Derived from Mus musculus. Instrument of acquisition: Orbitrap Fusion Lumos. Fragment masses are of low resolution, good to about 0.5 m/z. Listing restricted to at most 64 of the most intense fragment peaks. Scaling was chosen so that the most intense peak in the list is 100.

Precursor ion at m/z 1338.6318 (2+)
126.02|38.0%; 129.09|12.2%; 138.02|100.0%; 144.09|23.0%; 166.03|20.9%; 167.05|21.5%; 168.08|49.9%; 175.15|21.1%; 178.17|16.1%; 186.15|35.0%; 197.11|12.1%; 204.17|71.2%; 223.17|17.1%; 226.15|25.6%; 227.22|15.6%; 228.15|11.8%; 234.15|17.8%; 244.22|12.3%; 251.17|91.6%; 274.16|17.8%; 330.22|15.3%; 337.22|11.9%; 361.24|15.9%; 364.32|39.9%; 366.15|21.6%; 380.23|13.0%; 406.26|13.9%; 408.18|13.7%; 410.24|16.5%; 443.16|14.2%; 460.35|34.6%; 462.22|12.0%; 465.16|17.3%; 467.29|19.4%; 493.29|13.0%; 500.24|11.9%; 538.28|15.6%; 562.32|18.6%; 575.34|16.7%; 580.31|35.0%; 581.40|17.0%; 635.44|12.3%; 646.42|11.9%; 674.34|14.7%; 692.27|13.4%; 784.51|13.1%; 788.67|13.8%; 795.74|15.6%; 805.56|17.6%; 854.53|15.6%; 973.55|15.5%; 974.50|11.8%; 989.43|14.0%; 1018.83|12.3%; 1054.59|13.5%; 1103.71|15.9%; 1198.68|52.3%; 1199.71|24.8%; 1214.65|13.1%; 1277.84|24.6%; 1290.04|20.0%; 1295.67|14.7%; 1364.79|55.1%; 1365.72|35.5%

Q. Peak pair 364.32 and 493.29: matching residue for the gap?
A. The interval measures 128.97 and matches glutamate (E), residue mass 129.04.

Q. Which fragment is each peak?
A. 175.15 [y_1+], 223.17 [a_2+], 251.17 [b_2+], 361.24 [y_2+], 364.32 [b_3+], 460.35 [y_3+], 493.29 [b_4+], 562.32 [b_5-H2O+], 575.34 [y_4+], 580.31 [b_5+], 581.40 [b_5+ 13C], 674.34 [y_5+], 788.67 [b_14++ or y_6+], 805.56 [b_7+], 973.55 [y_9+], 974.50 [y_9+ 13C], 989.43 [b_9+], 1198.68 [y_11+], 1199.71 [y_11+ 13C], 1214.65 [b_11+], 1364.79 [y_13-H3PO4+]

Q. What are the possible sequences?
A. {"LHLESPQPSPQPS(+79.97)PQGAGNVDVWR": "very strong"}

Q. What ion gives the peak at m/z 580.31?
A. The identity of the m/z 580.31 peak is b_5+: the first 5 residues (LHLES), charge 1+.

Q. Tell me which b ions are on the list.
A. b2, b3, b4, b5, b7, b9 and b11.

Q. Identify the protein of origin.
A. Cdc42 effector protein 2 (Cdc42ep2, Q8JZX9), residues 133 to 156.

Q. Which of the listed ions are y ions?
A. y1, y2, y3, y4, y5, y9 and y11.